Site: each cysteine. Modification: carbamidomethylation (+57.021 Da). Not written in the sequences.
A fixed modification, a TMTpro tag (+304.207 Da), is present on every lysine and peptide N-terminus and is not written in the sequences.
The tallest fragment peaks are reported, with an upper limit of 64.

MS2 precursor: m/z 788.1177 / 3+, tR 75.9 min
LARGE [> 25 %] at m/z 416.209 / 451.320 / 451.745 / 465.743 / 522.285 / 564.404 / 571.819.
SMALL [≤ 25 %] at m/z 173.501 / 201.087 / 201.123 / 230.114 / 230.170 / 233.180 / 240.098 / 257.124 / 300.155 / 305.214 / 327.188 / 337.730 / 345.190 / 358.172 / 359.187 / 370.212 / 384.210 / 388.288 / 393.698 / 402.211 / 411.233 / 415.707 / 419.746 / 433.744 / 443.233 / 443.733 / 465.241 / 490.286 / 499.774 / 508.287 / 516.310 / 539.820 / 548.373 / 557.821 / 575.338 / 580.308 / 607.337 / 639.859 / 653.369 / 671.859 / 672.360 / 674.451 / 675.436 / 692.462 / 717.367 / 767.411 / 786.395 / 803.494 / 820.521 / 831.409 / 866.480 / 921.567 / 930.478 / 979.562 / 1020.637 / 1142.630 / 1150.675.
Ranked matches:
1. M[+15.9949]QHNVLVAEVTQQLK (confidence 99%)
Calculated mass: 2361.3335 Da
Error: -1.0 ppm
Matched intensity: 72%
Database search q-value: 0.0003
Neutral mass: 2361.331 Da
What each peak is:
m/z 465.743: b5²⁺
m/z 416.209: b4²⁺
m/z 522.285: b6²⁺
m/z 451.320: y1
m/z 564.404: y2
m/z 571.819: b7²⁺
m/z 692.462: y3
m/z 607.337: b8²⁺
m/z 359.187: b3²⁺
m/z 671.859: b9²⁺
m/z 672.360: b9²⁺ isotope
m/z 921.567: y5
m/z 675.436: y3-NH3
m/z 305.214: intact tag
m/z 820.521: y4
m/z 803.494: y4-NH3
m/z 580.308: b2
m/z 230.114: int(TQ)
m/z 717.367: b3
m/z 516.310: b2-CH4SO
m/z 930.478: b5
m/z 1020.637: y6
m/z 866.480: b5-CH4SO
m/z 653.369: b3-CH4SO
m/z 201.087: int(AE)
m/z 300.155: int(VAE)
m/z 767.411: b4-CH4SO
m/z 979.562: b6-CH4SO
m/z 831.409: b4
m/z 575.338: y7²⁺
m/z 358.172: int(TQQ)
m/z 201.123: int(VT)
m/z 1142.630: b7
m/z 257.124: int(QQ)
m/z 674.451: y3-H2O

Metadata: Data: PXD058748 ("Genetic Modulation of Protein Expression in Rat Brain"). Organism of origin: Rattus norvegicus. Sample details: material: whole brain. The peptides result from digestion with trypsin. The spectra come from Orbitrap Fusion, and fragmentation was by HCD.